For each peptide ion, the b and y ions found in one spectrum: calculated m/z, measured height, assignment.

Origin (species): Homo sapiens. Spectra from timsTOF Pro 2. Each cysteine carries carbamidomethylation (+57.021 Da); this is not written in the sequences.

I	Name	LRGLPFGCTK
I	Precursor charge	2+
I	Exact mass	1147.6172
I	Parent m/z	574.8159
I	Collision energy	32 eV
(248.160,215) (y2) / (327.214,999) (b3) / (408.191,112) (y3) / (440.298,327) (b4)
(465.213,112) (y4) / (537.351,233) (b5) / (612.281,541) (y5) / (684.419,504) (b6)
(709.334,430) (y6) / (741.441,607) (b7) / (879.439,327) (y8) / (901.471,196) (b8)
(1002.519,215) (b9)

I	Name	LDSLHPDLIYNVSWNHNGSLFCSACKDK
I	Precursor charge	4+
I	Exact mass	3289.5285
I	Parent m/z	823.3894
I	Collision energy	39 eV
(502.774,384) (b9++) / (550.265,423) (y4) / (566.293,999) (b5) / (641.327,141) (b11++)
(690.862,922) (b12++) / (708.334,871) (y6) / (734.378,512) (b13++) / (778.373,269) (b7)
(912.401,474) (y15++) / (955.917,307) (y16++) / (1004.541,141) (b9) / (1015.434,307) (y8)
(1082.016,563) (b19++) / (1138.558,410) (b20++) / (1144.005,884) (y19++) / (1167.604,589) (b10)
(1281.647,423) (b11) / (1314.602,128) (y22++) / (1386.614,141) (y12)

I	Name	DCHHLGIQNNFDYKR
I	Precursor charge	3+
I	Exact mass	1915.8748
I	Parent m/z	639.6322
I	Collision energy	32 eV
(233.642,170) (y3++) / (303.214,202) (y2) / (360.648,282) (b6++) / (364.690,133) (y5++)
(413.124,244) (b3) / (417.190,399) (b7++) / (466.277,260) (y3) / (478.733,340) (y7++)
(481.219,999) (b8++) / (538.241,133) (b9++) / (542.762,58) (y8++) / (550.183,53) (b4)
(581.304,388) (y4) / (595.262,186) (b10++) / (599.304,159) (y9++) / (627.815,324) (y10++)
(663.267,117) (b5) / (684.357,223) (y11++) / (720.288,547) (b6) / (728.373,229) (y5)
(821.416,117) (y13++) / (833.372,53) (b7) / (842.416,53) (y6) / (956.458,282) (y7)
(961.431,202) (b8) / (1084.517,255) (y8) / (1254.623,69) (y10)

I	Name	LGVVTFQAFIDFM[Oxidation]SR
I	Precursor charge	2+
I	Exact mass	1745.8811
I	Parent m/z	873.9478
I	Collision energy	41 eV
(369.250,485) (b4) / (470.297,471) (b5) / (556.255,585) (y4) / (671.282,685) (y5)
(745.424,999) (b7) / (784.366,585) (y6) / (931.434,342) (y7) / (1002.471,913) (y8)
(1130.530,385) (y9) / (1277.598,328) (y10) / (1338.709,400) (b12) / (1378.646,913) (y11)
(1477.714,157) (y12)

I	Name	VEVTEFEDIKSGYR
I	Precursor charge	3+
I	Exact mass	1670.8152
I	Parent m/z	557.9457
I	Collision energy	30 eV
(338.182,370) (y2) / (362.211,410) (y6++) / (395.204,251) (y3) / (429.234,79) (b4)
(482.236,311) (y4) / (484.246,265) (y8++) / (557.780,179) (y9++) / (558.277,311) (b5)
(610.331,840) (y5) / (622.301,417) (y10++) / (672.825,708) (y11++) / (705.345,364) (b6)
(722.359,628) (y12++) / (723.415,999) (y6) / (838.442,622) (y7) / (967.484,767) (y8)
(1114.553,404) (y9) / (1243.595,291) (y10) / (1344.643,179) (y11)

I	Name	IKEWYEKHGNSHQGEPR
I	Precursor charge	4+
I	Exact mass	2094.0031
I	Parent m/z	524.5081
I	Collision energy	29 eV
(242.186,358) (b2) / (272.172,771) (y2) / (362.180,506) (y6++) / (371.229,68) (b3)
(401.214,197) (y3) / (405.696,296) (y7++) / (458.236,351) (y4) / (462.718,265) (y8++)
(491.228,234) (y9++) / (559.758,647) (y10++) / (586.294,999) (y5) / (586.298,820) (b9++)
(623.805,364) (y11++) / (688.327,148) (y12++) / (723.353,308) (y6) / (810.385,222) (y7)
(924.428,142) (y8) / (981.450,302) (y9) / (1118.509,345) (y10)

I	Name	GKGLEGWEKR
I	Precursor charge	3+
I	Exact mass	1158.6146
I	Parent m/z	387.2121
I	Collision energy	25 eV
(243.145,388) (b3) / (303.214,870) (y2) / (309.672,672) (y4++) / (338.182,465) (y5++)
(356.229,663) (b4) / (402.704,517) (y6++) / (432.257,766) (y3) / (459.246,999) (y7++)
(487.756,327) (y8++) / (542.293,396) (b6) / (618.336,362) (y4) / (675.357,534) (y5)
(728.373,758) (b7) / (804.400,844) (y6)

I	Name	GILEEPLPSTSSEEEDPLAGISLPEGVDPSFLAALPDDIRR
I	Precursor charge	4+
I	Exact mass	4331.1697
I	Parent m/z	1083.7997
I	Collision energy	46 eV
(413.239,229) (b4) / (444.304,114) (y3) / (478.270,114) (y8++) / (513.788,312) (y9++)
(542.282,104) (b5) / (639.335,114) (b6) / (735.907,531) (y13++) / (752.419,520) (b7)
(849.472,572) (b8) / (936.504,281) (b9) / (984.513,999) (y18++) / (1037.551,219) (b10)
(1041.055,104) (y19++) / (1084.571,864) (y20++) / (1169.624,343) (y22++) / (1205.142,656) (y23++)
(1340.658,395) (b13) / (1469.701,104) (b14) / (1598.743,114) (b15)

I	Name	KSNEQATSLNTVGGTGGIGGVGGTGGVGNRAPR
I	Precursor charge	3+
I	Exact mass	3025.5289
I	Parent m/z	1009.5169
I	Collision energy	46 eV
(587.278,328) (b5) / (599.326,999) (y13++) / (658.315,358) (b6) / (759.363,432) (b7)
(846.395,149) (b8) / (877.456,373) (y21++) / (959.479,149) (b9) / (1091.078,671) (y25++)
(1185.118,313) (y27++) / (1342.671,149) (b30++) / (1349.187,552) (y30++)

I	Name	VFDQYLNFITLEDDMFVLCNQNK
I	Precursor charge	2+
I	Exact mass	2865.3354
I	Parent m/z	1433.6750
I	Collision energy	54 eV
(490.230,245) (b4) / (503.257,396) (y4) / (653.293,320) (b5) / (663.288,999) (y5)
(766.377,434) (b6) / (776.372,405) (y6) / (875.440,113) (y7) / (880.420,94) (b7)
(1027.488,226) (b8) / (1140.572,207) (b9) / (1153.549,226) (y9) / (1241.620,584) (b10)
(1512.646,679) (y12) / (1625.730,556) (y13)

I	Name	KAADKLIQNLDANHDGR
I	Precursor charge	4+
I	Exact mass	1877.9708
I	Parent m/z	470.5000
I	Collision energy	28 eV
(232.140,432) (y2) / (242.617,610) (y4++) / (271.176,457) (b3) / (335.157,686) (y6++)
(347.167,686) (y3) / (386.203,449) (b4) / (392.670,415) (y7++) / (434.766,432) (b8++)
(449.212,85) (y8++) / (484.226,999) (y4) / (506.234,525) (y9++) / (514.298,440) (b5)
(570.263,508) (y10++) / (598.269,635) (y5) / (626.805,356) (y11++) / (627.382,254) (b6)
(669.306,618) (y6) / (683.347,330) (y12++) / (698.383,85) (b13++) / (740.466,102) (b7)
(784.333,474) (y7) / (897.417,737) (y8) / (1011.460,313) (y9)

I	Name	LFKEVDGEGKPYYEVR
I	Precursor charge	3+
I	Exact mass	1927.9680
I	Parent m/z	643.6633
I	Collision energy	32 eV
(261.160,126) (b2) / (274.187,60) (y2) / (366.700,467) (b6++) / (389.255,121) (b3)
(403.230,148) (y3) / (413.708,362) (y6++) / (477.756,329) (y7++) / (506.267,258) (y8++)
(518.297,362) (b4) / (552.290,505) (b10++) / (566.293,285) (y4) / (570.788,516) (y9++)
(599.299,362) (y10++) / (617.366,230) (b5) / (656.812,236) (y11++) / (706.346,390) (y12++)
(729.357,55) (y5) / (732.393,456) (b6) / (763.880,137) (b13++) / (770.868,132) (y13++)
(826.409,999) (y6) / (828.401,132) (b14++) / (834.915,82) (y14++) / (908.449,384) (y15++)
(918.457,110) (b8) / (954.504,230) (y7) / (975.478,214) (b9) / (1011.526,307) (y8)
(1103.573,126) (b10) / (1197.590,60) (y10) / (1312.617,198) (y11)

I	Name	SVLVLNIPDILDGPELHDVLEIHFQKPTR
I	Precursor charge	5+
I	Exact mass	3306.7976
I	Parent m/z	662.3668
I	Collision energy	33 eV
(300.192,878) (b3) / (373.219,585) (y3) / (399.260,373) (b4) / (501.314,252) (y4)
(512.344,484) (b5) / (578.317,777) (y9++) / (626.387,464) (b6) / (629.373,545) (y5)
(684.393,605) (y11++) / (739.471,474) (b7) / (741.907,242) (y12++) / (776.441,131) (y6)
(810.436,232) (y13++) / (866.978,363) (y14++) / (913.500,454) (y7) / (913.507,313) (b17++)
(951.551,313) (b9) / (980.026,414) (y16++) / (1008.537,222) (y17++) / (1122.592,999) (y19++)